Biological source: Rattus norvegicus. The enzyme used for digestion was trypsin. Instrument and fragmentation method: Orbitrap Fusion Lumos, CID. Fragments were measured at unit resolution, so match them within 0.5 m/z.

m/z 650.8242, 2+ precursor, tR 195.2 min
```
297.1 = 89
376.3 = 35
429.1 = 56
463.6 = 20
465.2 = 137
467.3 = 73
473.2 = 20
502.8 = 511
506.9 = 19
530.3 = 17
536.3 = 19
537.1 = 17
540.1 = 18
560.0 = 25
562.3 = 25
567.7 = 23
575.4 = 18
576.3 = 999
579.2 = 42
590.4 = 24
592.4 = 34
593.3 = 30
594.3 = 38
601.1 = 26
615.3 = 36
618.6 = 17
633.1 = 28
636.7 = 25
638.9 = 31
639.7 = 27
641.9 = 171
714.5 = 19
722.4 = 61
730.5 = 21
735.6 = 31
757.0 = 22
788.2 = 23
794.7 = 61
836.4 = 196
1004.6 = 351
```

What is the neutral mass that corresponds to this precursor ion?
1299.634 Da, where the mass equals 2 times (m/z − 1.00728).

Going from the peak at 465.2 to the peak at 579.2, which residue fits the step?
Delta = 114.0; match: asparagine (N) (residue mass 114.0).

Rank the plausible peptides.
(tmt)-SYLENPAFM [0.99]

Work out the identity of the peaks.
297.1 = y2 | 465.2 = y4 | 579.2 = y5 | 593.3 = b3 | 722.4 = b4 | 836.4 = b5 | 1004.6 = b7 | 562.3 = y5-NH3 | 641.9 = precursor-H2O^2

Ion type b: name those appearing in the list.
b3, b4, b5 and b7.

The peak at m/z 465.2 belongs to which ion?
m/z: 465.2 | Ion: y4 | Description: the last 4 residues (PAFM), charge 1+